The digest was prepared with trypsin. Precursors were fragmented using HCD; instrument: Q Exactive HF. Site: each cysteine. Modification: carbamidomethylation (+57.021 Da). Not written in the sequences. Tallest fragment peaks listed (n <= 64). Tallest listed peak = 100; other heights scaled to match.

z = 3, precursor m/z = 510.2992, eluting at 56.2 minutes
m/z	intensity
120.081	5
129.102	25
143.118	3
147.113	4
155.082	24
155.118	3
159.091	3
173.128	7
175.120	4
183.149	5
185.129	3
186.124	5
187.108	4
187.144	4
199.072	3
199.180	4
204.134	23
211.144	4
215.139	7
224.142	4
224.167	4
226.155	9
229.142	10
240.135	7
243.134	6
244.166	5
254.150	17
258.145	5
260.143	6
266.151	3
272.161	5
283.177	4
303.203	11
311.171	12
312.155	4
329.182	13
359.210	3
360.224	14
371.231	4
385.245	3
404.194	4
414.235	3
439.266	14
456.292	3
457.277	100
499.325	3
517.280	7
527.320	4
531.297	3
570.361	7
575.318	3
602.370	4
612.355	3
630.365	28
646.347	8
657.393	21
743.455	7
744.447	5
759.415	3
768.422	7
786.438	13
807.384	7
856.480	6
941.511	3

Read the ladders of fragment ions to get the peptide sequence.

Charge 3+ and m/z 510.2992 put the neutral mass of the precursor at 1527.876 Da.

y series, reading in from the C-terminus, initial value water plus a proton (19.018):
y1 147.113: +128.095 = K
y2 204.134: +57.021 = G
y3 303.203: +99.069 = V
y4 360.224: +57.021 = G
y5 457.277: +97.053 = P
y6 570.361: +113.084 = L/I
y7 657.393: +87.032 = S
y8 786.438: +129.045 = E
Beyond the last y ion, up to the whole peptide (MH+): 742.45 = an open gap

b ions: N-terminus first, starting mass one proton (1.007):
b2 260.143: +259.136 = a gap that could be K + M
b3 359.210: +99.067 = V
b5 517.280: +158.070 = a gap that could be A + S, or G + T
b6 630.365: +113.085 = L/I
b7 743.455: +113.090 = L/I

These steps get as far as <gap 259.136>V<gap 158.070>LLESLPGVGK, leaving the gaps open. Each L may be isoleucine.

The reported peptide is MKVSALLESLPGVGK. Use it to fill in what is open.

259.136 Da is MK, whose residues add up to 259.135.
158.070 Da is SA, whose residues add up to 158.069.
The whole peptide comes to 1527.869 Da, against 1527.876 measured.

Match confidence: confident, 99%
Peaks accounted for:
147.113	y1
204.134	y2
303.203	y3
360.224	y4
457.277	y5
229.142	y5²⁺
570.361	y6
657.393	y7
786.438	y8
260.143	b2
359.210	b3
517.280	b5
630.365	b6
743.455	b7
129.102	y1-H2O
186.124	y2-H2O
187.108	y2-NH3
768.422	y8-H2O
612.355	b6-H2O
941.511	b9-H2O
602.370	a6
155.082	PG internal
183.149	LP-CO internal
185.129	AL internal
211.144	LP internal
215.139	LE-CO internal
240.135	VSA-H2O internal
243.134	LE internal
254.150	PGV internal
258.145	VSA internal
272.161	SAL internal
311.171	PGVG internal
371.231	VSAL internal
385.245	SALL internal